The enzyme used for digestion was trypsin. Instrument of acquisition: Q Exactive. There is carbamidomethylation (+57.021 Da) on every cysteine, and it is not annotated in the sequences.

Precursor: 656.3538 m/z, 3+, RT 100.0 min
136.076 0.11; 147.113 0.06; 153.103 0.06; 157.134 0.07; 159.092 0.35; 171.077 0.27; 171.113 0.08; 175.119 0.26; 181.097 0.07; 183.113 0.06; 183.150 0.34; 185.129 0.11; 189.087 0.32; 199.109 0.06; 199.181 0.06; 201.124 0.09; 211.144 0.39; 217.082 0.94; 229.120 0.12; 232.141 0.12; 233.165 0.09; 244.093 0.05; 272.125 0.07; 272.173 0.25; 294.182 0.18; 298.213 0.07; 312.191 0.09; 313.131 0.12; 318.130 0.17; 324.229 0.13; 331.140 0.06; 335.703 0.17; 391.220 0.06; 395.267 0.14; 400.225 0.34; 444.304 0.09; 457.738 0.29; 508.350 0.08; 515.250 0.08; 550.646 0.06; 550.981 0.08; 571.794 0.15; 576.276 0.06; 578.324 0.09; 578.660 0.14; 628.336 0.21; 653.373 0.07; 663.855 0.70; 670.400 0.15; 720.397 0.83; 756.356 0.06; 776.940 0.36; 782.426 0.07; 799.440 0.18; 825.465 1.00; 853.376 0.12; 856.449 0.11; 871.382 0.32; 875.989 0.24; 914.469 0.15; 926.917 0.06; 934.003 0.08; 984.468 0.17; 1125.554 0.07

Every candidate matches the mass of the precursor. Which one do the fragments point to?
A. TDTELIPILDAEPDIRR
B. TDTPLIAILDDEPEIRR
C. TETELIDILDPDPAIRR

B, i.e. TDTPLIAILDDEPEIRR. Matched b and y ion counts: 7 for A, 18 for B and 2 for C.

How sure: confident, 99%
Marked peaks:
825.465 → b8
217.082 → b2
720.397 → y12 2+
663.855 → y11 2+
211.144 → PL internal
776.940 → y13 2+
183.150 → PL-CO internal
400.225 → y6 2+
189.087 → a2
457.738 → y7 2+
175.119 → y1
875.989 → y15 2+
628.336 → y10 2+
294.182 → TPL-H2O internal
799.440 → y6
335.703 → y5 2+
318.130 → b3
571.794 → y9 2+
670.400 → y5
914.469 → y7
395.267 → PLIA internal
324.229 → PLI internal
229.120 → LD internal
185.129 → IA internal
201.124 → LD-CO internal
312.191 → TPL internal
444.304 → y3
171.113 → TP-CO internal
550.981 → y14 3+ isotope
508.350 → PLIAI internal
515.250 → y8 2+
1125.554 → y9-NH3
157.134 → IA-CO internal
298.213 → LIA internal
181.097 → TP-H2O internal
653.373 → y5-NH3
391.220 → y6-H2O 2+
550.646 → y14 3+
199.109 → TP internal